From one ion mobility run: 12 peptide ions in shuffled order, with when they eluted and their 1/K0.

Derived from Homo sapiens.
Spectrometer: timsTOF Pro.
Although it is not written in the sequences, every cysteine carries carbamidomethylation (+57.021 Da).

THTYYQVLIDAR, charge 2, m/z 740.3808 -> 1/K0 1.050, RT 50.4 min
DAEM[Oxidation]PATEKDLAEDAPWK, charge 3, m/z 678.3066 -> 1/K0 0.875, RT 52.7 min
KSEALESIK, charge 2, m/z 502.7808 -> 1/K0 0.833, RT 18.4 min
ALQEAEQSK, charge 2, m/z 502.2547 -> 1/K0 0.830, RT 7.1 min
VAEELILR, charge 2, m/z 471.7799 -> 1/K0 0.820, RT 47.5 min
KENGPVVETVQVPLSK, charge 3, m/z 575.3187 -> 1/K0 0.822, RT 48.3 min
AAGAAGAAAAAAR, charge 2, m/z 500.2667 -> 1/K0 0.852, RT 18.4 min
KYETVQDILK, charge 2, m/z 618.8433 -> 1/K0 0.950, RT 45.2 min
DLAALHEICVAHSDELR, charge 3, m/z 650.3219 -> 1/K0 0.925, RT 57.7 min
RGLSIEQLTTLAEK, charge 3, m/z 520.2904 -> 1/K0 0.785, RT 63.7 min
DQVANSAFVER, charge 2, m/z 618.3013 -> 1/K0 0.905, RT 36.6 min
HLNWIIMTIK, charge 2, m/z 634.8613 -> 1/K0 0.957, RT 69.8 min